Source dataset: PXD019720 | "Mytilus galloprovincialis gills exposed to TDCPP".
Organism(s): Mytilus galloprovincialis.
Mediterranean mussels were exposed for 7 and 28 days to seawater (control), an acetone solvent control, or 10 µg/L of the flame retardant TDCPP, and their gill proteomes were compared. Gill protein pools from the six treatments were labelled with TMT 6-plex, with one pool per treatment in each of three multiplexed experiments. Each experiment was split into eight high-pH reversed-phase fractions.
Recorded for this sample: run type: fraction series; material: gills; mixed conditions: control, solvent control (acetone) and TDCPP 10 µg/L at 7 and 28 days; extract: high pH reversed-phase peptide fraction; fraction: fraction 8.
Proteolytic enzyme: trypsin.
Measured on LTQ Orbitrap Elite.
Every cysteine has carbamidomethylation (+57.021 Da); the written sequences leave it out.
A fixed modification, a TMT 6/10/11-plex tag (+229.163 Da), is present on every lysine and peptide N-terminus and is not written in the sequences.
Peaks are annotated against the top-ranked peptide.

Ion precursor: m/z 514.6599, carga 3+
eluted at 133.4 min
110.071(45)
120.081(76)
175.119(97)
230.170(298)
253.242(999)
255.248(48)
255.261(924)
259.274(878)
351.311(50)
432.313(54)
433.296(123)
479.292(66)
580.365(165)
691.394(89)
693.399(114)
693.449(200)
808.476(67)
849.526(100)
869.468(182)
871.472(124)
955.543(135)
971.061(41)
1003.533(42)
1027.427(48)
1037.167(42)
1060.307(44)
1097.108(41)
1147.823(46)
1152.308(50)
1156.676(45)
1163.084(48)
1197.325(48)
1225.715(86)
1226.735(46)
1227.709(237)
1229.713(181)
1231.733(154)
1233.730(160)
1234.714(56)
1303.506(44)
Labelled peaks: 433.296 [y2], 580.365 [y3], 693.449 [y4], 808.476 [y5], 955.543 [y6], 849.526 [b3], 120.081 [imm(F)], 230.170 [cleaved tag]
Suggested sequence: KFDLFGK
Probability: 90%
Also possible: -
Formula: C66[13C]12H123N12[15N]3O16
Calculated mass: 1540.9586 Da
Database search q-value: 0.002
Observed mass: 1540.958 Da